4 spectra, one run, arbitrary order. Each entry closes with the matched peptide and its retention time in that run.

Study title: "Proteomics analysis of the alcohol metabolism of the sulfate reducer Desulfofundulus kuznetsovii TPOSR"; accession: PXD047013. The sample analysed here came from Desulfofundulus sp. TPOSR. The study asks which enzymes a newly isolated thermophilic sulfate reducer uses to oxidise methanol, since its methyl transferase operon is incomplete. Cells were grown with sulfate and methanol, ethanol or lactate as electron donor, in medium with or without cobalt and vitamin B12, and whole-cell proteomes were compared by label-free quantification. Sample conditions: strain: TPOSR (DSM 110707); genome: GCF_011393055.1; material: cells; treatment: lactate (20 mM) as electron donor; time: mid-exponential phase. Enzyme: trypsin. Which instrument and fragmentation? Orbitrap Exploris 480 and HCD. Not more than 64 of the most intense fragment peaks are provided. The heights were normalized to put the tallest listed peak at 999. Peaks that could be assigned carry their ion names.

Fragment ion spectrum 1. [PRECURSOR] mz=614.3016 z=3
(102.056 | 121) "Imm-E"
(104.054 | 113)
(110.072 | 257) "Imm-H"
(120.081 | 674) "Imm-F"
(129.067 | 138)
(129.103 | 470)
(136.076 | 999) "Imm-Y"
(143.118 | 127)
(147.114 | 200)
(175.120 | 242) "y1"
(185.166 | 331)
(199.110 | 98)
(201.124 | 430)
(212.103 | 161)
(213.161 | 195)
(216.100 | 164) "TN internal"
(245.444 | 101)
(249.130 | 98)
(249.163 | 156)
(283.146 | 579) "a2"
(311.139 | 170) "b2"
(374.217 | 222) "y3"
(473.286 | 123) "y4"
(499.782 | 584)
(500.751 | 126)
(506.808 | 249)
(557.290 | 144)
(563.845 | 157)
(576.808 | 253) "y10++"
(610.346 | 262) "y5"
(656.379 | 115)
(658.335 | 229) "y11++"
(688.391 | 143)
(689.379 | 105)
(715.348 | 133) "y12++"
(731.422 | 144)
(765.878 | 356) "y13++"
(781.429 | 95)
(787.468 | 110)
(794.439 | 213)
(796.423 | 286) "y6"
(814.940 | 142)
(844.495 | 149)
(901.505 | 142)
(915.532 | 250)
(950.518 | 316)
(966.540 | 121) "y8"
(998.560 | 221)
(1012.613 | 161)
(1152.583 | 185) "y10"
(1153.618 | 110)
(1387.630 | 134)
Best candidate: YFTNYGEGLWHVAQR 0.99
tR = 32.4 min

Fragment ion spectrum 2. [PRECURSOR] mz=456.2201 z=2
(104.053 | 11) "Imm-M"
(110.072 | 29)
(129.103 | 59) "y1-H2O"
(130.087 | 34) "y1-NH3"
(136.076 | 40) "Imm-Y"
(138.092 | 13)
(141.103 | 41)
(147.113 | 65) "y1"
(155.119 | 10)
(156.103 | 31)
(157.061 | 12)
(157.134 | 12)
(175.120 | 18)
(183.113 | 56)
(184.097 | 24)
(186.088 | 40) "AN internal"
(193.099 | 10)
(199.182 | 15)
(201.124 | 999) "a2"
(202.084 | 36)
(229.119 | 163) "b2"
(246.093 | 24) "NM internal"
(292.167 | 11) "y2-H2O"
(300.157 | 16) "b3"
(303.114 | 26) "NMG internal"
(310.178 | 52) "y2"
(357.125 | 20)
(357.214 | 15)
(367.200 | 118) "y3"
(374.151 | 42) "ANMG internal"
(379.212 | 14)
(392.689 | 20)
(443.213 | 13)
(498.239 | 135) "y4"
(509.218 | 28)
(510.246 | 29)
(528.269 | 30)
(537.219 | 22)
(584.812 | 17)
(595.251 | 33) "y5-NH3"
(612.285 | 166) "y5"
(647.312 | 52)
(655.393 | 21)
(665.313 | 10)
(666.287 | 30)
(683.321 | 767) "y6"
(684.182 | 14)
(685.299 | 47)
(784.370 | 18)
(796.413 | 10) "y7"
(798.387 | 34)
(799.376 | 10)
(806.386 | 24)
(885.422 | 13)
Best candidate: DLANMGYK 0.99
tR = 20.8 min

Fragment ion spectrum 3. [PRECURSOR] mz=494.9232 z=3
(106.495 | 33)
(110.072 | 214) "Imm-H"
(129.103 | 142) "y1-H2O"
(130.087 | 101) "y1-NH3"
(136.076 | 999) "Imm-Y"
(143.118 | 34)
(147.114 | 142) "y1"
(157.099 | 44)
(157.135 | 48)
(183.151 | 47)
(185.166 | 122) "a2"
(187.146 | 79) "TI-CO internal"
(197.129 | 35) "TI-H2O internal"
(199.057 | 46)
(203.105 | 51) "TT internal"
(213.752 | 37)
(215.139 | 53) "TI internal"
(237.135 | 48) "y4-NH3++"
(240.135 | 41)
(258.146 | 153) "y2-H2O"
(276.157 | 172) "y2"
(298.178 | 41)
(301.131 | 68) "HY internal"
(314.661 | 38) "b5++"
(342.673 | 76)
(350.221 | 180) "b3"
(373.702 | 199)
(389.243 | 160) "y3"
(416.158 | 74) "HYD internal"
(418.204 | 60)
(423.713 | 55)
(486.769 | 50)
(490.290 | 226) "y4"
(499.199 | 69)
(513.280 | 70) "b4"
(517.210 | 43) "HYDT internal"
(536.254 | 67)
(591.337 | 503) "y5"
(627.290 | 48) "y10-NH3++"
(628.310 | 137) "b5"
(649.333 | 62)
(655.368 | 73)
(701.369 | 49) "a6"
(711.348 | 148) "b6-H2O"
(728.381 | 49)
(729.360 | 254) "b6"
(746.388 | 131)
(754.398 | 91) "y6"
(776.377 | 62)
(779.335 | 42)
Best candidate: LVHYDTYTTIEK 0.99
tR = 20.9 min

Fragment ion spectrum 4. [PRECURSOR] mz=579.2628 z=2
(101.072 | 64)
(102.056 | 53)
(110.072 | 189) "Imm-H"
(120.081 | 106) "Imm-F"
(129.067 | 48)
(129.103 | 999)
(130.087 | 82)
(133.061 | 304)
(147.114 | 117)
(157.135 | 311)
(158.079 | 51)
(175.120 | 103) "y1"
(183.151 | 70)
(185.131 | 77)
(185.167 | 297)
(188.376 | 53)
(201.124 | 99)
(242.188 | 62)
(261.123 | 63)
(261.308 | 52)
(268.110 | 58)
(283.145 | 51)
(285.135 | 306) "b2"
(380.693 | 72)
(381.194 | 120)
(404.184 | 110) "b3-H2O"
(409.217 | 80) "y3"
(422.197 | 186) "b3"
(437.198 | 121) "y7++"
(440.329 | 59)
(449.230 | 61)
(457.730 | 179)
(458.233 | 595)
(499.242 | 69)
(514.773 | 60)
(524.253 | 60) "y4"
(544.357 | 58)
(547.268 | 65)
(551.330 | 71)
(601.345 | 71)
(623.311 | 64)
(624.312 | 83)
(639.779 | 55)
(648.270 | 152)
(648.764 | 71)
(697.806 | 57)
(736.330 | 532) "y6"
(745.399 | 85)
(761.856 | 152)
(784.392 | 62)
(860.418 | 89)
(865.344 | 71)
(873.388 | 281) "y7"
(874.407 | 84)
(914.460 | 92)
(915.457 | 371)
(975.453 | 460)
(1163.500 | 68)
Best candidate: FHHPDDFSR 0.98
tR = 13.1 min